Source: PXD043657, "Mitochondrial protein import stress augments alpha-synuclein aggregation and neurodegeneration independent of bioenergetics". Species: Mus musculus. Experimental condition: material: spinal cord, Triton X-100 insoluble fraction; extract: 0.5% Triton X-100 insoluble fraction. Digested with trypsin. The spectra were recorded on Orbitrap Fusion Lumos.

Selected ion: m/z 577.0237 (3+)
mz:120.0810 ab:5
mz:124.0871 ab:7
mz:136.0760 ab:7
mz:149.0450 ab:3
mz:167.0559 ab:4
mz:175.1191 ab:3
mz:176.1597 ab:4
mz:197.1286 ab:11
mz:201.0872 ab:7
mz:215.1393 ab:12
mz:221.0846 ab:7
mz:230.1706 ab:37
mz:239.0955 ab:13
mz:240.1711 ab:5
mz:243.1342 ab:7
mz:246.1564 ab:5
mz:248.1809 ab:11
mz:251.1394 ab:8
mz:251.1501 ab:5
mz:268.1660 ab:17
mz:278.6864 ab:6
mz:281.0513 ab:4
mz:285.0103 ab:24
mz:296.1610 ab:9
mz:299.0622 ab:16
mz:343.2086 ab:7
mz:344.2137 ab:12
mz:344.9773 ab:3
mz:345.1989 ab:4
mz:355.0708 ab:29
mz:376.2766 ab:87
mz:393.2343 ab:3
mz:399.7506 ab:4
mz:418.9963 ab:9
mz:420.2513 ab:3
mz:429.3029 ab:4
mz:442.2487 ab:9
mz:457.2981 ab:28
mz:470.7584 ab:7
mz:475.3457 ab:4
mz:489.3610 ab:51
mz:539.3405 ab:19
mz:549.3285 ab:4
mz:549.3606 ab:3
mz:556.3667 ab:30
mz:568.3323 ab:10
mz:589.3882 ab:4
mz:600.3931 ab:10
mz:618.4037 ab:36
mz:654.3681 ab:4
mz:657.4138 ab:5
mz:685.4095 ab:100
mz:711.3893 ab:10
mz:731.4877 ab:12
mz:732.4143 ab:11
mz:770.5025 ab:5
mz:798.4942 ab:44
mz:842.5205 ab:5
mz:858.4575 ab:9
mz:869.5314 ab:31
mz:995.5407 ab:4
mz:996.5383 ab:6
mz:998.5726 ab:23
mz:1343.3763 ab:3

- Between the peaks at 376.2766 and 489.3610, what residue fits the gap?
  The observed gap, 113.0844, agrees with the residue mass of leucine or isoleucine (L/I), 113.0841.

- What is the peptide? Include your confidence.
  (tmt)-NLVELAELELK(tmt)
Posterior probability: 99%

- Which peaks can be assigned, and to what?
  {"int(AE)": 201.0872, "int(EL-CO)": 215.1393, "tag ion": 230.1706, "int(EL)": 243.1342, "b1": 344.2137, "y1": 376.2766, "a2": 429.3029, "b2": 457.2981, "y2": 489.3610, "b3-NH3": 539.3405, "b3": 556.3667, "y3-H2O": 600.3931, "y3": 618.4037, "a4": 657.4138, "b4": 685.4095, "y4": 731.4877, "a5": 770.5025, "b5": 798.4942, "y5-H2O": 842.5205, "b6": 869.5314, "b7": 998.5726}

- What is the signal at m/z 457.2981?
  The identity of the m/z 457.2981 peak is b2: the first 2 residues (NL), charge 1+.

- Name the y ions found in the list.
  y1, y2, y3 and y4.

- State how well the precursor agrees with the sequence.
  The theoretical m/z is 577.0219, which gives an error of +3.1 ppm.

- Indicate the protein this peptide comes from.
  Sorting nexin-6 (Snx6, Q6P8X1), residues 376 to 386.